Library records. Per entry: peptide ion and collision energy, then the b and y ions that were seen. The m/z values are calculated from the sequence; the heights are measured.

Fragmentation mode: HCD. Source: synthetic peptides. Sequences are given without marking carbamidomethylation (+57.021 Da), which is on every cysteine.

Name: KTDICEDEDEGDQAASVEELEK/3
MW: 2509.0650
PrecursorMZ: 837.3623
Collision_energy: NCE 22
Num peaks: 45
147.11 6 y1
276.16 8 y2
345.18 2 b3
389.24 6 y3
417.22 1 y7^2+
452.73 2 y8^2+
458.26 15 b4
488.25 2 y9^2+
518.28 10 y4
552.28 10 y10^2+
553.72 4 b9^2+
609.80 2 y11^2+
618.24 5 b10^2+
618.29 5 b5
638.31 3 y12^2+
646.75 5 b11^2+
647.32 27 y5
702.83 3 y13^2+
704.26 19 b12^2+
746.39 24 y6
768.29 42 b13^2+
803.81 72 b14^2+
824.86 2 y15^2+
833.43 81 y7
839.33 25 b15^2+
862.36 7 b7
882.85 13 b16^2+
904.46 100 y8
932.38 3 b17^2+
946.90 1 y17^2+
975.50 52 y9
991.40 8 b8
996.90 4 b18^2+
1026.91 3 y18^2+
1061.42 3 b19^2+
1103.56 11 y10
1106.43 12 b9
1117.97 2 b20^2+
1182.49 3 b21^2+
1218.58 3 y11
1235.47 13 b10
1275.61 7 y12
1292.49 7 b11
1407.52 13 b12
1535.58 3 b13

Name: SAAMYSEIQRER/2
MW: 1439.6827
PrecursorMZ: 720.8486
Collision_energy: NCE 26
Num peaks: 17
159.08 21 b2
175.12 100 y1
230.11 70 b3
304.16 14 y2
361.15 33 b4
524.22 20 b5
540.78 15 y8^2+
588.32 5 y4
606.30 16 y9^2+
633.79 5 b11^2+
641.81 36 y10^2+
677.33 13 y11^2+
701.41 26 y5
740.29 8 b7
917.48 22 y7
1080.54 8 y8
1266.58 69 b11

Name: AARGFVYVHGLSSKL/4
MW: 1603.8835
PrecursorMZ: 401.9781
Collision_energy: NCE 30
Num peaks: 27
132.10 18 y1
143.08 4 b2
150.09 1 b3^2+
252.14 3 b5^2+
260.20 15 y2
299.18 7 b3
335.19 2 y9^3+
347.23 6 y3
356.20 14 b4
371.22 72 y7^2+
420.75 22 y8^2+
434.26 14 y4
488.28 5 y13^3+
501.27 3 b9^2+
502.28 35 y9^2+
503.27 100 b5
511.96 22 y14^3+
529.78 6 b10^2+
547.34 5 y5
551.82 8 y10^2+
602.34 18 b6
604.37 35 y6
629.84 2 b12^2+
741.43 27 y7
840.49 4 y8
864.47 3 b8
1003.56 1 y9

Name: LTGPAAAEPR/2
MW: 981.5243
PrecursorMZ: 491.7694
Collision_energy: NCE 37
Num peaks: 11
175.12 9 y1
215.14 11 b2
272.17 100 y2
384.70 1 y8^2+
401.21 8 y3
472.25 48 y4
543.29 75 y5
614.33 78 y6
711.38 27 y7
768.40 81 y8
869.45 24 y9

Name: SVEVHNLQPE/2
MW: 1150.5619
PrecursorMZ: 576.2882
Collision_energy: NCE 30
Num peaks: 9
148.06 2 y1
187.11 5 b2
245.11 100 y2
316.15 2 b3
454.24 1 b8^2+
552.28 6 b5
666.32 7 b6
779.40 13 b7
907.46 32 b8

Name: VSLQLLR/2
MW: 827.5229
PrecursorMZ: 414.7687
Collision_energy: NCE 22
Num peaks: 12
175.12 7 y1
187.11 39 b2
288.20 10 y2
300.19 2 b3
321.72 37 y5^2+
365.23 7 y6^2+
401.29 30 y3
428.25 4 b4
529.35 55 y4
541.33 3 b5
642.43 84 y5
729.46 100 y6

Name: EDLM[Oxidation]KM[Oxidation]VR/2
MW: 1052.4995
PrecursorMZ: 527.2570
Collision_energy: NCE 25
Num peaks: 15
175.12 11 y1
245.08 12 b2
274.19 6 y2
348.68 10 y5^2+
358.16 7 b3
405.22 100 y6^2+
421.22 18 y3
462.74 39 y7^2+
505.20 5 b4
549.32 25 y4
633.29 2 b5
696.35 16 y5
780.33 2 b6
809.44 7 y6
879.40 6 b7

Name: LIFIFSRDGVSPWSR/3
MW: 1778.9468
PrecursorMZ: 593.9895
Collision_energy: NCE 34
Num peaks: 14
175.12 7 y1
227.18 16 b2
273.15 1 y4^2+
374.24 4 b3
487.33 2 b4
545.28 5 y4
573.79 4 y10^2+
632.32 5 y5
647.32 28 y11^2+
703.86 23 y12^2+
777.40 100 y13^2+
788.40 5 y7
833.94 8 y14^2+
903.43 3 y8

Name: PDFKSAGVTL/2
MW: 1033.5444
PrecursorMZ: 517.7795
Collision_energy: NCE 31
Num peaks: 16
132.10 33 y1
213.09 32 b2
233.15 100 y2
360.16 14 b3
401.71 8 b8^2+
452.23 10 b9^2+
488.25 13 b4
547.31 2 y6
575.28 6 b5
646.32 8 b6
675.40 7 y7
703.34 20 b7
802.41 64 b8
822.47 14 y8
903.46 12 b9
937.50 19 y9

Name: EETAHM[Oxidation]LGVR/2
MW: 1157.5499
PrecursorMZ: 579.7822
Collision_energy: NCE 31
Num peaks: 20
175.12 75 y1
259.09 54 b2
274.19 7 y2
331.21 51 y3
360.14 28 b3
364.70 84 y6^2+
400.22 32 y7^2+
431.18 5 b4
443.19 35 b8^2+
444.29 58 y4
450.74 100 y8^2+
515.26 23 y9^2+
568.24 21 b5
591.33 79 y5
715.27 14 b6
728.39 89 y6
799.42 44 y7
828.36 7 b7
900.47 47 y8
984.45 7 b9

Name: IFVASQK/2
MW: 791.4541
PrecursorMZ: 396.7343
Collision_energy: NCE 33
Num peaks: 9
147.11 49 y1
261.16 29 b2
275.17 28 y2
340.19 2 y6^2+
360.23 2 b3
362.20 67 y3
433.24 70 y4
532.31 100 y5
679.38 62 y6

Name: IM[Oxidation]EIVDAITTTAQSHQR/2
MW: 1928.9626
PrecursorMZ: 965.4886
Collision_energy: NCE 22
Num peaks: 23
175.12 9 y1
303.18 9 y2
390.17 20 b3
440.24 13 y3
503.25 29 b4
527.27 14 y4
602.32 15 b5
655.33 18 y5
717.35 21 b6
726.36 14 y6
788.39 32 b7
827.41 28 y7
835.43 9 y15^2+
901.47 37 b8
928.46 20 y8
1002.52 9 b9
1029.51 100 y9
1142.59 41 y10
1213.63 26 y11
1328.66 39 y12
1427.72 22 y13
1627.80 9 b15
1669.85 8 y15

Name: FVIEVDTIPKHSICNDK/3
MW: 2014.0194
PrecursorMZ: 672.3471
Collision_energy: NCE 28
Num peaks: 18
147.11 5 y1
247.14 43 b2
360.23 5 b3
376.18 1 y3
437.20 3 y7^2+
489.27 5 b4
536.21 4 y4
549.77 12 y9^2+
649.30 1 y5
656.84 7 y11^2+
714.35 18 y12^2+
736.33 6 y6
763.89 36 y13^2+
828.41 43 y14^2+
873.39 5 y7
884.95 100 y15^2+
934.48 8 y16^2+
1098.54 27 y9